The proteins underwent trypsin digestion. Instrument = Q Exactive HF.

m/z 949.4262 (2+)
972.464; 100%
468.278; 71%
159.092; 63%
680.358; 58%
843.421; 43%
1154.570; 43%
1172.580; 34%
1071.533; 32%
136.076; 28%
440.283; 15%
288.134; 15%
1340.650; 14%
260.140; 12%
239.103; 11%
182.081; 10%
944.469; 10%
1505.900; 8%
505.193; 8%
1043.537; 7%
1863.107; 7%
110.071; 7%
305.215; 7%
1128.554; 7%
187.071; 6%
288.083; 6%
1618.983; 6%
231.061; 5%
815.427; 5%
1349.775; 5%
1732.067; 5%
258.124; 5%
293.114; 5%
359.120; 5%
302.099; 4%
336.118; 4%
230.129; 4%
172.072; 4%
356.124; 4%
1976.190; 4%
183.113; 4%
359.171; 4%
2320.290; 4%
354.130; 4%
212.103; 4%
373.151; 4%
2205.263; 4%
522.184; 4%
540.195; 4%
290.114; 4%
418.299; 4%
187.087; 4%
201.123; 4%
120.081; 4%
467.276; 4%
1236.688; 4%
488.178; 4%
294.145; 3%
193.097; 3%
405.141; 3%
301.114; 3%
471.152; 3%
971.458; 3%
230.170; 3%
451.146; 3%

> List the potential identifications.
[TMTpro]-YPDYEVTWADDGY (confidence 99%)

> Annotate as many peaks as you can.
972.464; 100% b5
468.278; 71% b1
159.092; 63% imm W
680.358; 58% b3
843.421; 43% b4
1154.570; 43% b7-H2O
1172.580; 34% b7
1071.533; 32% b6
136.076; 28% imm Y
440.283; 15% a1
288.134; 15% internal-TW
1340.650; 14% b8-H2O
260.140; 12% internal-TW-CO
239.103; 11% y2
182.081; 10% y1
944.469; 10% a5
1505.900; 8% unassigned
505.193; 8% internal-PDYE
1043.537; 7% a6
1863.107; 7% unassigned
110.071; 7% unassigned
305.215; 7% cleaved tag
1128.554; 7% unassigned
187.071; 6% internal-AD
288.083; 6% internal-DDG
1618.983; 6% unassigned
231.061; 5% internal-DD
815.427; 5% a4
1349.775; 5% unassigned
1732.067; 5% unassigned
258.124; 5% internal-WA
293.114; 5% internal-YE
359.120; 5% internal-ADDG
302.099; 4% internal-ADD
336.118; 4% y3-H2O
230.129; 4% internal-WA-CO
172.072; 4% unassigned
356.124; 4% unassigned
1976.190; 4% unassigned
183.113; 4% internal-VT-H2O
359.171; 4% internal-TWA
2320.290; 4% unassigned
354.130; 4% y3
212.103; 4% unassigned
373.151; 4% internal-WAD
2205.263; 4% unassigned
522.184; 4% y5-H2O
540.195; 4% y5
290.114; 4% unassigned
418.299; 4% unassigned
187.087; 4% unassigned
201.123; 4% internal-VT
120.081; 4% unassigned
467.276; 4% unassigned
1236.688; 4% unassigned
488.178; 4% internal-WADD
294.145; 3% unassigned
193.097; 3% unassigned
405.141; 3% unassigned
301.114; 3% unassigned
471.152; 3% unassigned
971.458; 3% unassigned
230.170; 3% unassigned
451.146; 3% y4-H2O

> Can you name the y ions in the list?
y1, y2, y3 and y5.

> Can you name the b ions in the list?
b1, b3, b4, b5, b6 and b7.

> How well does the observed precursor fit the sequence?
The calculated m/z equals 949.4262; accordingly, the error equals 0.0 ppm.

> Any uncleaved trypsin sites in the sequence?
It has none.